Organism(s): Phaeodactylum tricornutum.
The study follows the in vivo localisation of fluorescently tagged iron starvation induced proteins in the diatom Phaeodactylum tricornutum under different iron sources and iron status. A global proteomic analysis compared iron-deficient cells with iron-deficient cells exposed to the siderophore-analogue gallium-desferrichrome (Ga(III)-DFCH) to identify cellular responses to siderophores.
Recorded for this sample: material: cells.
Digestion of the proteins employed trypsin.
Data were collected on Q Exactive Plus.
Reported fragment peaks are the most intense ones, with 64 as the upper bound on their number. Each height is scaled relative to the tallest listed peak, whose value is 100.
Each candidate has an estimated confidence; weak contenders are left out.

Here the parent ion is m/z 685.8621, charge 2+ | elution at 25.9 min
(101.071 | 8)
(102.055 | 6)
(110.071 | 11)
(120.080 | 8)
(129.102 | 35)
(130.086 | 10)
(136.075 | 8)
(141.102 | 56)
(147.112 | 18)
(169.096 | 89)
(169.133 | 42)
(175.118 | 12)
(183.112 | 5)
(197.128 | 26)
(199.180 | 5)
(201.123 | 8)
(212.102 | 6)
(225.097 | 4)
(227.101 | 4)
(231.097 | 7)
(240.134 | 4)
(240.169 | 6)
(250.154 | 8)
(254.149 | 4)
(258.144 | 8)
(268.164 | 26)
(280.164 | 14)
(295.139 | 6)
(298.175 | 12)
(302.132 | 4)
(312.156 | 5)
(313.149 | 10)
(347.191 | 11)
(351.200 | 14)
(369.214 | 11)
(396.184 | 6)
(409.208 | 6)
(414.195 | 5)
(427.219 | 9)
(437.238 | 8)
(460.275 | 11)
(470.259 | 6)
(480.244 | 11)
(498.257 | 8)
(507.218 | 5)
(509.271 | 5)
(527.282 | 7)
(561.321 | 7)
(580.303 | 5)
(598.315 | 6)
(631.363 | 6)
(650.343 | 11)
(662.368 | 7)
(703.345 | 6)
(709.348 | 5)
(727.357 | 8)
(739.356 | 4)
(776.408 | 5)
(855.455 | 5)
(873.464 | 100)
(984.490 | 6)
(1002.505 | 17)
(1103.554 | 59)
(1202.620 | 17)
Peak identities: E immonium (102.055); y1-H2O (129.102); y1-NH3 (130.086); a2 (141.102); y1 (147.112); b2 (169.096); internal-PV-CO (169.133); internal-VT-H2O (183.112); internal-PV (197.128); internal-VT (201.123); internal-PN (212.102); internal-EP (227.101); internal-TE (231.097); a3 (240.169); b3-H2O (250.154); y2-H2O (258.144); b3 (268.164); internal-PVT-H2O (280.164); internal-PNT-H2O (295.139); internal-PVT (298.175); internal-PNT (313.149); y3 (347.191); b4-H2O (351.200); b4 (369.214); internal-PNTT (414.195); internal-PVTE (427.219); y8^2 (437.238); y4 (460.275); a5 (470.259); b5-H2O (480.244); b5 (498.257); internal-PNTTL (527.282); y5 (561.321); internal-PNTTLA (598.315); y12^2 (650.343); y6 (662.368); b7 (709.348); y7 (776.408); y8-H2O (855.455); y8 (873.464); y9-H2O (984.490); y9 (1002.505); y10 (1103.554); y11 (1202.620)
Best candidate: APVTEPNTTLAEK, probability 0.99
Modified residues: none
Elemental formula: C59H99N15O22
Matched intensity: 86%
Bonds covered: 11 of 12
From protein: Exocyst complex component Sec10-like alpha-helical bundle domain-containing protein (PHATRDRAFT_48959, B7G909)
Order not fixed by the main ion series: A11-E12